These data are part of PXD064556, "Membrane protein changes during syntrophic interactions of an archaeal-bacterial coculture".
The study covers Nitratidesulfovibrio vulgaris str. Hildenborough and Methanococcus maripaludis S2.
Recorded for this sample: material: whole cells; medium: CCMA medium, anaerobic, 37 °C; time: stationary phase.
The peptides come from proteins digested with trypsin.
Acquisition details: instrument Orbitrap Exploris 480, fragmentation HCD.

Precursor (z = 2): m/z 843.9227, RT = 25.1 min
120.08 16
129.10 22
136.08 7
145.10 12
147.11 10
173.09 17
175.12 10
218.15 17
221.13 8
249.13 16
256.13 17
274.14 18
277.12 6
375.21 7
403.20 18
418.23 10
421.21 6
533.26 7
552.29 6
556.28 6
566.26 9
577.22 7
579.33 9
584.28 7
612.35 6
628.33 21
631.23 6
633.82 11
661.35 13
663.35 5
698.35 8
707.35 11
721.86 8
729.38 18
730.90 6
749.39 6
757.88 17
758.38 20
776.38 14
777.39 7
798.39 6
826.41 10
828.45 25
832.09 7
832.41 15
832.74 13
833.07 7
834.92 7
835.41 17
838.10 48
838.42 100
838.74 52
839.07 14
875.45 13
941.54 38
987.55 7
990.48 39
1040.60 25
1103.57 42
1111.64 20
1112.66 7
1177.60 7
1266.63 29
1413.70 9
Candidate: TATFYIDVDKDAEAK [0.99]
Elemental formula: C75H115N17O27
Calculated monoisotopic mass: 1685.8148 Da
Share of listed intensity explained: 46%
Backbone bonds with an ion: 12 of 14
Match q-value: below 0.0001
Protein: Uncharacterized protein (MMP1021, Q6LYH0)
Species: Methanococcus maripaludis
Residues the ladder does not order: T1-A2, A12-E13
Annotation: imm. F = 120.08 | y(1)-H2O+ = 129.10 | imm. Y = 136.08 | a(2)+ = 145.10 | y(1)+ = 147.11 | b(2)+ = 173.09 | y(2)+ = 218.15 | int TF-CO = 221.13 | int TF = 249.13 | b(3)-H2O+ = 256.13 | b(3)+ = 274.14 | b(4)-H2O+ = 403.20 | y(4)+ = 418.23 | b(4)+ = 421.21 | y(5)+ = 533.26 | y(10)++ = 552.29 | a(5)+ = 556.28 | b(5)-H2O+ = 566.26 | b(5)+ = 584.28 | y(11)++ = 633.82 | y(6)+ = 661.35 | y(12)++ = 707.35 | y(13)++ = 757.88 | y(7)-H2O+ = 758.38 | y(7)+ = 776.38 | precursor-NH3++ = 835.41 | y(8)+ = 875.45 | y(9)+ = 990.48 | y(10)+ = 1103.57 | y(11)+ = 1266.63 | y(12)+ = 1413.70